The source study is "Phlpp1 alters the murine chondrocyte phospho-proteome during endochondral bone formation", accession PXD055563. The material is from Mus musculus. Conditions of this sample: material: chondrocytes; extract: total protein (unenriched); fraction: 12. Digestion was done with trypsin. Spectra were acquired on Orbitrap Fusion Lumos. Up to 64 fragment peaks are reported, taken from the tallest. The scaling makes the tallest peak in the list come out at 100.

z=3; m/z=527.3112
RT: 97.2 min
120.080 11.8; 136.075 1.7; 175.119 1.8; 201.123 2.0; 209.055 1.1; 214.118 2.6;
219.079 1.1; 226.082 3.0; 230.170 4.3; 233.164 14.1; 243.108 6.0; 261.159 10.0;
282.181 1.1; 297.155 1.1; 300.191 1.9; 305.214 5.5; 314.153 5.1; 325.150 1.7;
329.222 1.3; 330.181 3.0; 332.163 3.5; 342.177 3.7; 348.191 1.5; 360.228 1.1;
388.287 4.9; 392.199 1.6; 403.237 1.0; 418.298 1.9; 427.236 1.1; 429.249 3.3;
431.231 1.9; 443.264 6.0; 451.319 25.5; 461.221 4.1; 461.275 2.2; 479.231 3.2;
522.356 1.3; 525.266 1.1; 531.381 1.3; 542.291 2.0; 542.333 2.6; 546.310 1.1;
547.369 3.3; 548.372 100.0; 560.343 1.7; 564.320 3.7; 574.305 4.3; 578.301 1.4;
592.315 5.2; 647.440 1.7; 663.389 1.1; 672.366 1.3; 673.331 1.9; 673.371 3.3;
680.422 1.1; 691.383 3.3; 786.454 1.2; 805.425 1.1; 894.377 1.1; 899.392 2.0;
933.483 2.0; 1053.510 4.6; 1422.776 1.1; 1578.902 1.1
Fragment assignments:
F immonium	120.08
int. SL	201.12
int. VN	214.12
int. MS	219.08
a2	233.16
int. NQ	243.11
b2	261.16
int. SLV-H2O	282.18
int. SLV	300.19
cleaved tag	305.21
int. LMS-H2O	314.15
int. LMS	332.16
int. VNQ	342.18
b3	392.20
int. MSLV	431.23
y1	451.32
b4-H2O	461.22
b4	479.23
y2	548.37
a5	564.32
b5-H2O	574.31
b5	592.32
y3	647.44
a6	663.39
b6-H2O	673.37
b6	691.38
b7	805.43
b8	933.48
Shortlist: {"FLMSLVNQVPK[TMTpro]": "99%"}
Error: -0.7 ppm
Explained intensity: 76%
Bonds covered: 9 of 10
Protein match: Eukaryotic translation initiation factor 3 subunit F (Eif3f, Q9DCH4)
Residues: 311-321
Species: Mus musculus
Measured neutral mass: 1578.912 Da
Order taken from the database: F1-L2